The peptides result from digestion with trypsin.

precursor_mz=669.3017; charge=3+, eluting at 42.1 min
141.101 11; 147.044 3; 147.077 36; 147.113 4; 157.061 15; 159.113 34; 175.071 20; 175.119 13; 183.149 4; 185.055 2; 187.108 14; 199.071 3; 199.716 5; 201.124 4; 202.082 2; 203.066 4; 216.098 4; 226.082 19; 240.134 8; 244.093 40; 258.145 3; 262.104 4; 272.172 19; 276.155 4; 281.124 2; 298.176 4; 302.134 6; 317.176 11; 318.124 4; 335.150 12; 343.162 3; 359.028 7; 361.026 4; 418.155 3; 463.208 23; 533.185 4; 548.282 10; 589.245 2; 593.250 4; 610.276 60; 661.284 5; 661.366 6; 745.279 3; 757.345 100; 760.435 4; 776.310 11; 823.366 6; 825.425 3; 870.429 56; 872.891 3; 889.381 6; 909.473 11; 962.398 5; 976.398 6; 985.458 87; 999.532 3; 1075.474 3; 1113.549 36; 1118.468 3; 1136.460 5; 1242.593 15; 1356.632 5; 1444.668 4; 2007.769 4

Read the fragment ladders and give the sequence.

The precursor sits at m/z 669.3017 with charge 3+, so the neutral mass is 2004.883 Da.

y-ion ladder, read starting at the C-terminus, from H2O plus a proton (19.018):
y1 175.119: +156.101 = R
y2 335.150: +160.031 = C(+57.02)
y3 463.208: +128.058 = Q
y4 610.276: +147.068 = F
y5 757.345: +147.069 = F
y6 870.429: +113.084 = L/I
y7 985.458: +115.029 = D
y8 1113.549: +128.091 = K
y9 1242.593: +129.044 = E
y10 1356.632: +114.039 = N
The gap from the last y ion to the whole peptide (MH+) is 649.26, which corresponds to an open gap

Series: b; read from: N-terminus; start: a proton (1.007):
b2 175.071: +174.064 = tentatively S + S
b3 262.104: +87.033 = S
b? 1136.460: +874.356 = an open gap

The complement of y 1356.632 lies 388.16 from b 262.104: an open gap

These steps get as far as {174.064}S{388.16}NEKDLFFQC[Carbamidomethyl]R, leaving the gaps open. Mass does not tell L from I, so L stands for either.

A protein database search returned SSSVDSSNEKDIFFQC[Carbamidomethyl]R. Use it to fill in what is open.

174.064 = SS (calculated 174.064)
388.16 = VDSS (calculated 388.159)
Calculated mass 2004.885 Da; observed 2004.883 Da.

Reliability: near certain
Peaks accounted for:
  147.077 a2
  157.061 b2-H2O
  159.113 int. SV-CO
  175.071 b2
  175.119 y1
  185.055 int. DS-H2O
  187.108 int. SV
  202.082 int. SN
  203.066 int. DS
  240.134 int. EK-H2O
  244.093 b3-H2O
  258.145 int. EK
  262.104 b3
  302.134 int. SVD
  318.124 y2-NH3
  335.150 y2
  343.162 b4-H2O
  418.155 int. SSNE
  463.208 y3
  593.250 y4-NH3
  610.276 y4
  757.345 y5
  823.366 y13(2+)
  870.429 y6
  985.458 y7
  1113.549 y8
  1118.468 b11-H2O
  1136.460 b11
  1242.593 y9
  1356.632 y10